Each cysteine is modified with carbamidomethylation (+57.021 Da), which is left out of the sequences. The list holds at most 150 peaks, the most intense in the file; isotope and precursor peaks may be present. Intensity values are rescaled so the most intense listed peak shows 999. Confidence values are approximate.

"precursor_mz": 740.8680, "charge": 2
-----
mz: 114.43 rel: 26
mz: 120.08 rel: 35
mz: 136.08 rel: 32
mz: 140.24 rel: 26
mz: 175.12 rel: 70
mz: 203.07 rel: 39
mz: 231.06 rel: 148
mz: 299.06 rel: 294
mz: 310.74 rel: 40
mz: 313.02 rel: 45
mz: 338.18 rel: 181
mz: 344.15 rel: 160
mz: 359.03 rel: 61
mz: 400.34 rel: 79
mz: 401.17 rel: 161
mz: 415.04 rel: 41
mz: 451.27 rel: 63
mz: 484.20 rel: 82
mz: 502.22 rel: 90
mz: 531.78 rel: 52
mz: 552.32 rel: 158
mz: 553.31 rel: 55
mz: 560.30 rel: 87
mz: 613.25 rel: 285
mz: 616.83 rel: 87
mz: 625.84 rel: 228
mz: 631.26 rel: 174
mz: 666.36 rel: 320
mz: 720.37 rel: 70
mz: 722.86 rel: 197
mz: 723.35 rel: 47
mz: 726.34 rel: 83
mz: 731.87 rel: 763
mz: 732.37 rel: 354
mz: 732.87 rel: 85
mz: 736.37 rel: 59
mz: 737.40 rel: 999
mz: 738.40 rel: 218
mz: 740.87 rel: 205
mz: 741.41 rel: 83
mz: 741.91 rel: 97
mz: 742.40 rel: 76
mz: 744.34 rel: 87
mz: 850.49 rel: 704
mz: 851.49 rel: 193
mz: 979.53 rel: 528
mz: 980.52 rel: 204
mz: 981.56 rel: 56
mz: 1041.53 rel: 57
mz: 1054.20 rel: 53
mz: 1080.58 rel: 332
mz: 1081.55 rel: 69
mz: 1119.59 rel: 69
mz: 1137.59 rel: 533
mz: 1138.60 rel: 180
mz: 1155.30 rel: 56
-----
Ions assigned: 175.12 (y1 +R), 338.18 (y2 +Y), 451.27 (y3 +L), 552.32 (y4 +T), 666.36 (y5 +N), 737.40 (y6 +A), 850.49 (y7 +I), 979.53 (y8 +E), 1080.58 (y9 +T), 1137.59 (y10 +G), 625.84 (y11 2+ +L), 231.06 (b2 +DD), 344.15 (b3 +L), 401.17 (b4 +G), 502.22 (b5 +T), 631.26 (b6 +E), 744.34 (b7 +I), 720.37 (y6-NH3), 531.78 (y9-H2O 2+), 1119.59 (y10-H2O), 560.30 (y10-H2O 2+), 616.83 (y11-H2O 2+), 484.20 (b5-H2O), 613.25 (b6-H2O), 726.34 (b7-H2O), 203.07 (a2), 731.87 (p-H2O 2+), 740.87 (p 2+), 136.08 (immonium Y), 732.37 (p-H2O 2+ isotope), 732.87 (p-H2O 2+ 2nd isotope), 738.40 (y6 isotope), 851.49 (y7 isotope), 980.52 (y8 isotope), 1138.60 (y10 isotope)
Peptide: DDLGTEIANTLYR
ID confidence: 0.99
Mods: none; Elemental formula: C63H101N17O24; Calculated mass: 1479.7205 Da; Precursor error: +0.6 ppm; Protein: Exosome complex component RRP42 (EXOSC7, Q15024); Location: 99-111; Protein's organism: Homo sapiens; Precursor neutral mass: 1479.721 Da

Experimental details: The sample was obtained from Homo sapiens. Fragmentation used: HCD.